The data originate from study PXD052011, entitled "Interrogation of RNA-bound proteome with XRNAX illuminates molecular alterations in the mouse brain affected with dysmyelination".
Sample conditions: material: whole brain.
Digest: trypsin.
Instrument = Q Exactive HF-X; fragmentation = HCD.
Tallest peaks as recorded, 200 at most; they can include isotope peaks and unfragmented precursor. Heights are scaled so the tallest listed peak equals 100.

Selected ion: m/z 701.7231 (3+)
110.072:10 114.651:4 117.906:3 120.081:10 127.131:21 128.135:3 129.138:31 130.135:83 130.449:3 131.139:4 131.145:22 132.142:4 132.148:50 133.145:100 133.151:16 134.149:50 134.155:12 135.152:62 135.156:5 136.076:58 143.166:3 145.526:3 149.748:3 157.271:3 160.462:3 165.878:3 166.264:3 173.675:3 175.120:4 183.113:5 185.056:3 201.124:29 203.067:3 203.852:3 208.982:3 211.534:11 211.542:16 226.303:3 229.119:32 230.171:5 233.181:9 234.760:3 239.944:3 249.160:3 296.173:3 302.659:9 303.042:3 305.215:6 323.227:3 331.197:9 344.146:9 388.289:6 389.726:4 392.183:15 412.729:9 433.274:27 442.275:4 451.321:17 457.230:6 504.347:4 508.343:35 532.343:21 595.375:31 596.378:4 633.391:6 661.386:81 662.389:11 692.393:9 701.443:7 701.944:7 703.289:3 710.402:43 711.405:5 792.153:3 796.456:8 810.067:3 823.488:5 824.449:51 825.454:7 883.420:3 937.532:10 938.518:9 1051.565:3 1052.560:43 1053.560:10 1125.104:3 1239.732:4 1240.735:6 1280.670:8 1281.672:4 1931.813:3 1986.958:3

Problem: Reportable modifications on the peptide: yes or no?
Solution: Yes, it is modified: a TMTpro tag on the N-terminus and a TMTpro tag on K13.

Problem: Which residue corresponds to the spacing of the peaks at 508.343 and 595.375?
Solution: The residue matching the gap of 87.032 is serine (S), residue mass 87.032.

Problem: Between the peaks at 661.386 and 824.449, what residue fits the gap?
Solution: The separation is 163.063, consistent with tyrosine (Y) at residue mass 163.063.

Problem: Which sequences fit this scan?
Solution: (tmtpro)-QVEYLDLDLDSGK(tmtpro) (confident)

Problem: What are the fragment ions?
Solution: tag reporter 127.131; tag reporter 128.135; tag reporter 129.138; tag reporter 130.135; tag reporter 131.139; tag reporter 131.145; tag reporter 132.142; tag reporter 132.148; tag reporter 133.145; tag reporter 133.151; tag reporter 134.149; tag reporter 134.155; tag reporter 135.152; tag reporter 135.156; Y immonium 136.076; internal DS-H2O 185.056; internal VE-CO 201.124; internal DS 203.067; internal VE 229.119; tag ion 305.215; internal DLD 344.146; internal VEY 392.183; b1 433.274; y1 451.321; internal LDLD 457.230; a2 504.347; y2 508.343; b2 532.343; y3 595.375; y3+i 596.378; a3 633.391; b3 661.386; b3+i 662.389; y4-H2O 692.393; y4 710.402; y4+i 711.405; a4 796.456; y5 823.488; b4 824.449; b4+i 825.454; b5 937.532; y6 938.518; b6 1052.560; b6+i 1053.560; b8 1280.670; b8+i 1281.672

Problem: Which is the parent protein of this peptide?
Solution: GRB2-associated-binding protein 1 (Gab1, Q9QYY0), residues 625 to 637.

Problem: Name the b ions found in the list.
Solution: b1, b2, b3, b4, b5, b6 and b8.

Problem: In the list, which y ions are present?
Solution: y1, y2, y3, y4, y5 and y6.